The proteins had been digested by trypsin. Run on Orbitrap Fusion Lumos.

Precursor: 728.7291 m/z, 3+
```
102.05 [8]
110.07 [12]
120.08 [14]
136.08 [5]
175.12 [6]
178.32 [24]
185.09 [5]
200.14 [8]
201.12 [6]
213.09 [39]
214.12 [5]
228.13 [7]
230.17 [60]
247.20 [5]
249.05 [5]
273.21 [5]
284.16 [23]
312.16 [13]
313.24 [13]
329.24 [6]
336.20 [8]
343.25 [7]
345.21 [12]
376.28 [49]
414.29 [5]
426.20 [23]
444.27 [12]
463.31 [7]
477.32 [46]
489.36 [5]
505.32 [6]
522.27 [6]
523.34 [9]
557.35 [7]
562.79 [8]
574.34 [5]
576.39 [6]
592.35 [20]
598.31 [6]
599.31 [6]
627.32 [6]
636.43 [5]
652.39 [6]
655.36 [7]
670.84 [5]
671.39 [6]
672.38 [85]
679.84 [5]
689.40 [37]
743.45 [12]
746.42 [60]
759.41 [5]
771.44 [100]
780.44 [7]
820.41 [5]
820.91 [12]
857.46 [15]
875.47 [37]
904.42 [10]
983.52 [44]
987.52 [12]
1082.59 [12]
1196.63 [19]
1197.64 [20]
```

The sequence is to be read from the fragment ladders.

Since the precursor at m/z 728.7291 has charge 3+, its neutral mass is 2183.165 Da.

y ions read from the C-terminal end; the starting point is water plus a proton (19.018):
y1 376.28: +357.26 = K(+229.16)
y2 477.32: +101.04 = T
y3 592.35: +115.03 = D
y4 689.40: +97.05 = P
y5 746.42: +57.02 = G
y6 875.47: +129.05 = E
The whole peptide (MH+) lies 1308.70 above the last y ion, matching an open gap

Start at 1.007 (a proton) and follow the b series from the N-terminus:
b1 329.24: +328.23 = V with the terminal +229.16
b2 444.27: +115.03 = D
b3 557.35: +113.08 = L/I
b4 672.38: +115.03 = D
b5 771.44: +99.06 = V
b7 983.52: +212.08 = a gap, perhaps D + P
b8 1082.59: +99.07 = V
b9 1196.63: +114.04 = N

Between the cleavages of b 1196.63 and y 875.47, by the precursor mass: 113.08 = L/I

Combined: [+229.1629]-VDLDV{212.08}VNLEGPDTK[+229.1629]. These steps give only the mass of each gap. Any L could be I.

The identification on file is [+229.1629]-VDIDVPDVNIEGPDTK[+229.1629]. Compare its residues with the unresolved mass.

PD accounts for the 212.08 gap (calc. 212.080).
The peptide's calculated mass is 2183.173 Da.

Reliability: high
Interpreted peaks: 376.28 [y1], 477.32 [y2], 592.35 [y3], 689.40 [y4], 345.21 [y4^2], 746.42 [y5], 875.47 [y6], 329.24 [b1], 444.27 [b2], 557.35 [b3], 672.38 [b4], 771.44 [b5], 983.52 [b7], 1082.59 [b8], 1196.63 [b9], 574.34 [y3-H2O], 671.39 [y4-H2O], 336.20 [y4-H2O^2], 857.46 [y6-H2O], 743.45 [a5], 185.09 [internal PD-CO], 200.14 [internal NI-CO], 213.09 [internal PD], 214.12 [internal VN], 228.13 [internal NI], 312.16 [internal DVP], 426.20 [internal PDVN], 102.05 [imm E], 230.17 [whole tag], 1197.64 [b9 isotope]